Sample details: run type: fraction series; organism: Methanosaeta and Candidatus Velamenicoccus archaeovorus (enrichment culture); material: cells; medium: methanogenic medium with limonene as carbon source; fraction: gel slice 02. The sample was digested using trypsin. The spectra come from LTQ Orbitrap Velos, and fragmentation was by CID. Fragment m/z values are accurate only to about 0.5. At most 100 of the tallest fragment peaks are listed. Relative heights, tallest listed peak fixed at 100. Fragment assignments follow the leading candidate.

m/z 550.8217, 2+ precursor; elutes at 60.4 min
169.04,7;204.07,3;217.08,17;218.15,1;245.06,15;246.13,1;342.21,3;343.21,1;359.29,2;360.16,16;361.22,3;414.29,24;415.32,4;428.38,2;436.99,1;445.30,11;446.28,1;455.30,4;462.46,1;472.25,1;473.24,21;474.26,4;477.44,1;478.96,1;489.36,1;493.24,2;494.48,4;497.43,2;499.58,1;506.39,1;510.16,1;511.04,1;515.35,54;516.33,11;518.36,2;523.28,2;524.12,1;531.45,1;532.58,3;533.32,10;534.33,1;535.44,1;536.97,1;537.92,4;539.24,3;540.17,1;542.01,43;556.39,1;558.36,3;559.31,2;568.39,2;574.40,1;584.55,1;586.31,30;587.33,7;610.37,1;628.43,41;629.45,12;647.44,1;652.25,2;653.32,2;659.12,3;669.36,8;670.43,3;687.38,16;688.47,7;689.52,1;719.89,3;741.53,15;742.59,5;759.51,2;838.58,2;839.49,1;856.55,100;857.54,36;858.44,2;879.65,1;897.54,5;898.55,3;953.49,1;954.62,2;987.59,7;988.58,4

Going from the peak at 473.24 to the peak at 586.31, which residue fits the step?
The distance between the peaks is 113.07, which fits the residue mass of leucine or isoleucine (L/I), 113.08.

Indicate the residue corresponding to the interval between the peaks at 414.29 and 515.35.
The separation is 101.06, consistent with threonine (T) at residue mass 101.05.

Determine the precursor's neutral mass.
It comes to 1099.629 Da, via (m/z − 1.00728) × 2.

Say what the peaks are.
204.07 [y2 +GK]; 414.29 [y4 +PI]; 515.35 [y5 +T]; 628.43 [y6 +L]; 741.53 [y7 +L]; 856.55 [y8 +D]; 987.59 [y9 +M]; 494.48 [y9++]; 245.06 [b2 +IM]; 360.16 [b3 +D]; 473.24 [b4 +L]; 586.31 [b5 +L]; 687.38 [b6 +T]; 897.54 [b8 +PI]; 838.58 [y8-H2O]; 342.21 [b3-H2O]; 455.30 [b4-H2O]; 669.36 [b6-H2O]; 217.08 [a2]; 445.30 [a4]; 558.36 [a5]; 542.01 [prec-H2O++]; 361.22 [b3 iso1]; 415.32 [y4 iso1]; 474.26 [b4 iso1]; 516.33 [y5 iso1]; 587.33 [b5 iso1]; 629.45 [y6 iso1]; 670.43 [b6-H2O iso1]; 688.47 [b6 iso1]; 742.59 [y7 iso1]; 857.54 [y8 iso1]; 898.55 [b8 iso1]; 988.58 [y9 iso1]

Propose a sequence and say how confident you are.
IMDLLTPIGK (confidence 99%)

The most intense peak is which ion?
m/z 856.55 is due to y8, that is, the last 8 residues (DLLTPIGK), charge 1+.